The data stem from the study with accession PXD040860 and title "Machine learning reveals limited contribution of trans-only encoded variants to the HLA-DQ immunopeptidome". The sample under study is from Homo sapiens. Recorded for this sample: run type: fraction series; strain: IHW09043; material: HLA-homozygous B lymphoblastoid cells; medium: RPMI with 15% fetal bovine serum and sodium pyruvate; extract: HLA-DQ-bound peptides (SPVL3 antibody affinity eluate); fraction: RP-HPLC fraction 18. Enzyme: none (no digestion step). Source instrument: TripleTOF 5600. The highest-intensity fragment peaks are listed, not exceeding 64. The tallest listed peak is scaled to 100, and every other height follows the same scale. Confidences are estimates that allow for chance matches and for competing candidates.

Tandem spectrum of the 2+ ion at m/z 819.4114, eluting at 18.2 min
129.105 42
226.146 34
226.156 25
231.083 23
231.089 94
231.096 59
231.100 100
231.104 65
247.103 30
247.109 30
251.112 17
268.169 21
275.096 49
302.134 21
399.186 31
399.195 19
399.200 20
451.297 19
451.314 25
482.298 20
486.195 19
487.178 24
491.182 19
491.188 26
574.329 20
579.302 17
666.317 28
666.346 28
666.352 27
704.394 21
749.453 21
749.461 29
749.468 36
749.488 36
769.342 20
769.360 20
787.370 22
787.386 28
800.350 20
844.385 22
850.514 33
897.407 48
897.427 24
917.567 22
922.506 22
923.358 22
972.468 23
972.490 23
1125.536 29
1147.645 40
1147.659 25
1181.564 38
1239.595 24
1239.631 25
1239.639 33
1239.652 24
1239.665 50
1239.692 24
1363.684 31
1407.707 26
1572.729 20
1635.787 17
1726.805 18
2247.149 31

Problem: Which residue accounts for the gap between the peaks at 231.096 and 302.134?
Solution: The two peaks differ by 71.038; this matches alanine (A), residue mass 71.037.

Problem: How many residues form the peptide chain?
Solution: 16 residues.

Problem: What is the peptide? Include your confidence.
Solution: [-17.0265]-QYDTPKAGKPGLPAPD
Certainty: 99%
Other candidates: -

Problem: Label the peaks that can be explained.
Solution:
y2	231.096
y3	302.134
y4	399.186
y7	666.346
y10	922.506
y12	1147.645
y12^2	574.329
b4	491.182
b7	787.370
b8	844.385
b9	972.468
b12	1239.639
b14	1407.707
b7-18	769.360
a2	247.109

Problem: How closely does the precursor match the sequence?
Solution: Against the calculated m/z of 819.4121, the error is -0.9 ppm.